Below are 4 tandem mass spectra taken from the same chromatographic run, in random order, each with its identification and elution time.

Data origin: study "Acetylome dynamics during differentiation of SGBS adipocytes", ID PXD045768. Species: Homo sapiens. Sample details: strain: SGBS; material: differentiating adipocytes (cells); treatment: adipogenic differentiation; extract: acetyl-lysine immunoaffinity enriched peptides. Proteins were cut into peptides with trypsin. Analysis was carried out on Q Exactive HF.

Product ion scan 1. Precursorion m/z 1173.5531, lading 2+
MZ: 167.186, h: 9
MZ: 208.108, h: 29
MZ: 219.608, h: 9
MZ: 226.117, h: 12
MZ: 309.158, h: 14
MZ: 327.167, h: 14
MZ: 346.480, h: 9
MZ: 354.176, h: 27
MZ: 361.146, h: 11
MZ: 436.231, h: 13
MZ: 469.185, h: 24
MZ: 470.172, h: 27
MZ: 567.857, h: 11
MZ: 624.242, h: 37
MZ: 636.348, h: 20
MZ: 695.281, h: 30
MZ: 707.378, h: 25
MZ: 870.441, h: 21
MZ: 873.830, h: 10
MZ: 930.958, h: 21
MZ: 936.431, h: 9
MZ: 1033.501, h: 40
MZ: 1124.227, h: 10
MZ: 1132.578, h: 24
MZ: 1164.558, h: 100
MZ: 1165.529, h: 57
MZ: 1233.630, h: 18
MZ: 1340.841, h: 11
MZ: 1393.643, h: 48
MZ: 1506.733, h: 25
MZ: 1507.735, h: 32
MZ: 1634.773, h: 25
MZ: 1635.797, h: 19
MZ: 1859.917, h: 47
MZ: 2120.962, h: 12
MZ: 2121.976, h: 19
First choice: QPTC(cam)PGAQLC(cam)TVYYASLNFR (confidence 0.99)
Matched peaks: 436.231 y3; 636.348 y5; 707.378 y6; 870.441 y7; 1033.501 y8; 1132.578 y9; 1233.630 y10; 1393.643 y11; 1506.733 y12; 1634.773 y13; 1859.917 y16; 2120.962 y18; 226.117 b2; 327.167 b3; 208.108 b2-H2O; 309.158 b3-H2O; 469.185 b4-H2O; 470.172 b4-NH3; 624.242 b6-NH3; 695.281 b7-NH3; 936.431 b9-NH3; 1164.558 precursor-H2O++; 354.176 internal PGAQ; 1507.735 y12 isotope; 2121.976 y18 isotope
Eluted at 85.5 min

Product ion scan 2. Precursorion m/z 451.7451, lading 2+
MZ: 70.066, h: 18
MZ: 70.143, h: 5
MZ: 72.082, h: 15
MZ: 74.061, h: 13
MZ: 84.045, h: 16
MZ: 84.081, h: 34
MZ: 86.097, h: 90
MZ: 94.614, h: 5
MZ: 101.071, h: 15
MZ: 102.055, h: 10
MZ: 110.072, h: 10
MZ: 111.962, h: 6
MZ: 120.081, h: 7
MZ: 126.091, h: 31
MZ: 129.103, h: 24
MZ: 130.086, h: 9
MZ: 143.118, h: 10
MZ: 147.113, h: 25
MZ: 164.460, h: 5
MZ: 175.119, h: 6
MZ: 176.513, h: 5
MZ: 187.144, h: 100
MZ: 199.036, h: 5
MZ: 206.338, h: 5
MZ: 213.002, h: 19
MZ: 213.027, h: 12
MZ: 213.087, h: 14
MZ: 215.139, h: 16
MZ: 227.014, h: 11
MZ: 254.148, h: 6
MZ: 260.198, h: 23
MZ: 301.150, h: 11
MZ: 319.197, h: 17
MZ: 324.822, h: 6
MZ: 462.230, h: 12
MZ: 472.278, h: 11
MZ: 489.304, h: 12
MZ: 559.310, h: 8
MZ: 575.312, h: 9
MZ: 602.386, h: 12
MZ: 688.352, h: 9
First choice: TLESPDIK (confidence 0.99)
Matched peaks: 147.113 y1; 260.198 y2; 472.278 y4; 559.310 y5; 688.352 y6; 215.139 b2; 129.103 y1-H2O; 130.086 y1-NH3; 74.061 a1; 187.144 a2; 213.087 internal PD; 70.066 immonium P; 84.045 immonium E-H2O; 84.081 immonium K-NH3; 86.097 immonium L/I; 102.055 immonium E
Eluted at 26.0 min

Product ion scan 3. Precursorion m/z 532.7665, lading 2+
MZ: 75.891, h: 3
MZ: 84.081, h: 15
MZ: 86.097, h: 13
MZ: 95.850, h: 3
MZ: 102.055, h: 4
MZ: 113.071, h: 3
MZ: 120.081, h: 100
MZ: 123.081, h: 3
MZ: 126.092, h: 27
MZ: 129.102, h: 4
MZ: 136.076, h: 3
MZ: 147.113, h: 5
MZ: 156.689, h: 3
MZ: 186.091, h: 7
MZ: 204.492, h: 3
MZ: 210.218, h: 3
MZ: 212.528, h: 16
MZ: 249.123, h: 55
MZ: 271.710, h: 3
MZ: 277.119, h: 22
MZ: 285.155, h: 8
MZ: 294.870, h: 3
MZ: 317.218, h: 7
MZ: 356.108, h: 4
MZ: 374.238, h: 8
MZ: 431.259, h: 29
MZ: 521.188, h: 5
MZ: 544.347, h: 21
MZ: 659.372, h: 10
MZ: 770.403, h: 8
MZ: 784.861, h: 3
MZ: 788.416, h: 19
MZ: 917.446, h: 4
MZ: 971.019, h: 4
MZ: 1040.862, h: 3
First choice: FEEDIGGK(ac)K (confidence 0.99)
Matched peaks: 147.113 y1; 317.218 y2; 374.238 y3; 431.259 y4; 544.347 y5; 659.372 y6; 788.416 y7; 917.446 y8; 277.119 b2; 521.188 b4; 129.102 y1-H2O; 770.403 y7-H2O; 249.123 a2; 285.155 internal GGK(ac); 84.081 immonium K-NH3; 86.097 immonium L/I; 102.055 immonium E; 120.081 immonium F; 126.092 immonium K(ac)-NH3
Eluted at 32.1 min

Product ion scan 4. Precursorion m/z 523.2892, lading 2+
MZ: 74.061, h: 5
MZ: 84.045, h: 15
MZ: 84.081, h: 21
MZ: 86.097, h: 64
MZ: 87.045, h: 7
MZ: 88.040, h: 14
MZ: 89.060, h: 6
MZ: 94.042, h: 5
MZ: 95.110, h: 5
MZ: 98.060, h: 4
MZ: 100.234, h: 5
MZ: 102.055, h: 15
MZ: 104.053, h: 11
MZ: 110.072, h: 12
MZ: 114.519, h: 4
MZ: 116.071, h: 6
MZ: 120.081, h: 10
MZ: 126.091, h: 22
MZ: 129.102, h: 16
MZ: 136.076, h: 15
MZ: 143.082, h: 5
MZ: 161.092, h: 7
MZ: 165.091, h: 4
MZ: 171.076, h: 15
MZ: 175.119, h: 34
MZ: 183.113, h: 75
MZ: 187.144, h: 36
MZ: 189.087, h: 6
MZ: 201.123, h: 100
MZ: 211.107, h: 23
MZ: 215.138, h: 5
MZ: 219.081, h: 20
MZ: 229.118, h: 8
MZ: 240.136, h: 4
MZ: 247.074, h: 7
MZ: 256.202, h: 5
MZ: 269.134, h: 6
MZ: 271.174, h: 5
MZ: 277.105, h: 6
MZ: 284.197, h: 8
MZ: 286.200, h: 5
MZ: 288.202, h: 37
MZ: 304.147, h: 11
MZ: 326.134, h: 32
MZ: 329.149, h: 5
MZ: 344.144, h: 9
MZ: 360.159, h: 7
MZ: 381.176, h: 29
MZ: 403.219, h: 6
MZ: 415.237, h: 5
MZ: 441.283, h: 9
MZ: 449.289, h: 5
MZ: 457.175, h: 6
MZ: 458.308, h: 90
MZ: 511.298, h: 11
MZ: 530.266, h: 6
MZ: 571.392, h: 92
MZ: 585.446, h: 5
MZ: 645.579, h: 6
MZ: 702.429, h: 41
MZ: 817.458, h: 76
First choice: EVDMLK(ac)IR (confidence 0.99)
Matched peaks: 175.119 y1; 288.202 y2; 458.308 y3; 571.392 y4; 286.200 y4++; 702.429 y5; 817.458 y6; 229.118 b2; 344.144 b3; 271.174 y2-NH3; 441.283 y3-NH3; 211.107 b2-H2O; 326.134 b3-H2O; 457.175 b4-H2O; 102.055 a1; 201.123 a2; 219.081 internal DM-CO; 247.074 internal DM; 256.202 internal LK(ac)-CO; 284.197 internal LK(ac); 360.159 internal DML; 415.237 internal MLK(ac); 530.266 internal DMLK(ac); 84.045 immonium E-H2O; 86.097 immonium L/I; 88.040 immonium D; 104.053 immonium M; 126.091 immonium K(ac)-NH3
Eluted at 57.2 min